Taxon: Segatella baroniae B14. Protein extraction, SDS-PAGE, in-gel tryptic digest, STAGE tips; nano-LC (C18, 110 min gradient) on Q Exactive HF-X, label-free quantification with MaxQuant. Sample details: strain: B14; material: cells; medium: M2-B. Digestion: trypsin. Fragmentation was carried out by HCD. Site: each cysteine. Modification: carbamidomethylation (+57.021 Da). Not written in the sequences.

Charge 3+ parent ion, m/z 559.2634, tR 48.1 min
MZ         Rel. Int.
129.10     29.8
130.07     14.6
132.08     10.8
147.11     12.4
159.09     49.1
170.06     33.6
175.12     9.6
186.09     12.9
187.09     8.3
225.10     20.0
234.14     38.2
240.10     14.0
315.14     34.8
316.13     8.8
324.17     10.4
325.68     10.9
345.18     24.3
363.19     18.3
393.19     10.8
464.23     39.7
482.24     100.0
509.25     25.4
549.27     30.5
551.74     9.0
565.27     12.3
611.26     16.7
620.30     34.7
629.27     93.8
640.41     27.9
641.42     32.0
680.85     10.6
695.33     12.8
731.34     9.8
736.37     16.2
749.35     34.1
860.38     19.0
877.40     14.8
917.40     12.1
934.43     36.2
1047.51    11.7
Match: HSVSAM(ox)LGQEAWESK
How sure: 0.99
Calculated monoisotopic mass: 1674.7672 Da; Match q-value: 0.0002; From protein: TonB-dependent receptor, plug (PBR_0363, D8DY14); Location: 528-542; Organism: Segatella baroniae; Neutral mass: 1674.768 Da; Order taken from the database: H1-S2, S4-A5
Annotation:
482.24: b5
629.27: b6
159.09: Imm-W
464.23: b9^2+
234.14: y2
934.43: y8
315.14: b6^2+
620.30: y5
749.35: y6
549.27: y4
129.10: y1-H2O
345.18: y3-H2O
225.10: b2
860.38: y7-NH3
363.19: y3
611.26: b6-H2O
877.40: y7
186.09: int GQ
147.11: y1
565.27: b6-CH4SO
917.40: y8-NH3
1047.51: y9
393.19: b4-H2O
324.17: b3
731.34: y6-H2O
316.13: int WE